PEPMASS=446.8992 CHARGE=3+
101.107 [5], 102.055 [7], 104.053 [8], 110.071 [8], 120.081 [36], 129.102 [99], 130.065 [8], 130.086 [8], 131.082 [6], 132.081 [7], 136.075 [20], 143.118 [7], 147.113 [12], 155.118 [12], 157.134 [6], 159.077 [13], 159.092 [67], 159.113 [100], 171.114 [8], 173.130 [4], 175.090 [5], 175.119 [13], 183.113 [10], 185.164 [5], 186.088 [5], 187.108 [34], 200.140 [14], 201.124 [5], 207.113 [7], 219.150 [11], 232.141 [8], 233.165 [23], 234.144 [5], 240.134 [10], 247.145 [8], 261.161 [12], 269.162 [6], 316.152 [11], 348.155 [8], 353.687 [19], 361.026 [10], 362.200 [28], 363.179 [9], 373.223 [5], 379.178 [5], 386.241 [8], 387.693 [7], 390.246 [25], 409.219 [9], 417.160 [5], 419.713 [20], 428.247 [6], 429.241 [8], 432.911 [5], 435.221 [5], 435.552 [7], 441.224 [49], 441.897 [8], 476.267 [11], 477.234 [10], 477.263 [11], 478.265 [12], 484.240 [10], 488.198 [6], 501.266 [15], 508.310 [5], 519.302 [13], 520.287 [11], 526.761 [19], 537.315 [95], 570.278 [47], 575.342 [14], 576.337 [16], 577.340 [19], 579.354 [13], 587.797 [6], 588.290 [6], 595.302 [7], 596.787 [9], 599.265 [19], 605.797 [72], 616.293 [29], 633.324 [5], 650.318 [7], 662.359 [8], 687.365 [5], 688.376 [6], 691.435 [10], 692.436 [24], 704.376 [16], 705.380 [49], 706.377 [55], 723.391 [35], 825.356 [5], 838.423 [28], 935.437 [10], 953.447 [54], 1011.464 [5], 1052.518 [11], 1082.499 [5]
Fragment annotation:
101.107,a1
120.081,imm. F
129.102,y1-18
130.086,y1-17
131.082,internal AS-28
147.113,y1
159.077,internal AS
159.092,imm. W
183.113,b2-17
200.140,b2
234.144,y2
269.162,y4^2+
353.687,y5-17^2+
362.200,y5^2+
373.223,y3-17
386.241,b4
390.246,y3
417.160,internal SVDD
419.713,y6^2+
441.224,parent-17^3+
484.240,b5-17
501.266,b5
519.302,y4-18
520.287,y4-17
526.761,y8^2+
537.315,y4
570.278,y9^2+
596.787,b10^2+
599.265,b6-17
605.797,y10^2+
616.293,b6
705.380,y5-18
723.391,y5
838.423,y6
935.437,y7-18
953.447,y7
1052.518,y8
Call: KASVDDWFRSK, near certain
Error: +2.2 ppm | Intensity explained: 57% | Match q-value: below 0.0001 | Species: Akkermansia muciniphila | Stretches of unproven order: none
Another precursor seems to contribute: SVEVLMGR (2+, m/z 445.74): y1 175.119, b2 187.108, y2 232.141, b3 316.152, y3 363.179, y4 476.267, y6 704.376

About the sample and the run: The sample was sourced from Akkermansia muciniphila ATCC BAA-835. The study examines how the gut bacterium Akkermansia muciniphila MucT adapts at the proteome level to dietary proanthocyanidins, with attention to iron acquisition and xenosiderophore uptake. Cultures were grown in basal medium with cranberry PACs, grape skin PACs, urolithin A or a vehicle control, in triplicate, and harvested after 12 and 21 hours. Sample conditions: strain: MucT (ATCC BAA-835); material: cells; medium: basal medium; treatment: vehicle control; time: 21 h. For digestion, trypsin was used. Data were collected with HCD fragmentation on Orbitrap Exploris 480.